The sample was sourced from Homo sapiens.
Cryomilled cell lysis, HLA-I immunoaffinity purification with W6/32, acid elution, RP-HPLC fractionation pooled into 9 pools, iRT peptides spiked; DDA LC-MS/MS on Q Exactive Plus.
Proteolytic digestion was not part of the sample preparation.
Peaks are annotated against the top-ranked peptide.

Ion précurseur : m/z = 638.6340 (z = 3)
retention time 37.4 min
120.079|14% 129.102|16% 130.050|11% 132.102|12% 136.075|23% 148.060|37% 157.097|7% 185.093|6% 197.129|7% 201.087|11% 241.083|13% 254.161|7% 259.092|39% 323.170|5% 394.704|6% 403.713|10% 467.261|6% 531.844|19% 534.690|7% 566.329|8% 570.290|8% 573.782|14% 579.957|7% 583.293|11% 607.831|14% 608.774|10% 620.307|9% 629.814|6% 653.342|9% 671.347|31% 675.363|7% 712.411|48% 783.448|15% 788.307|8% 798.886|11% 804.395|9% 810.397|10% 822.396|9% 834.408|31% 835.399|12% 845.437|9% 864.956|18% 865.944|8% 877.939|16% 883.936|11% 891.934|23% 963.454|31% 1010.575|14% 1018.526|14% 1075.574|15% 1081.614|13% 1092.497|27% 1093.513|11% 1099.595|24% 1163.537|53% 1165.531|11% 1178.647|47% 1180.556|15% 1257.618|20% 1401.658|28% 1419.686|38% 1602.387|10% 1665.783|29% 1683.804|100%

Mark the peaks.
148.06,y1 +E
822.40,y7
570.29,b5
671.35,b6 +T
834.41,b7 +Y
963.45,b8 +E
1092.50,b9 +E
1163.54,b10 +A
1419.69,b12 +KQ
883.94,b15++ +FAE
130.05,y1-H2O
259.09,y2-H2O
804.40,y7-H2O
653.34,b6-H2O
1401.66,b12-H2O
810.40,b14-H2O++
120.08,immonium F
136.08,immonium Y

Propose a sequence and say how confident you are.
AQRDVTYEEAKQFAEE (99%)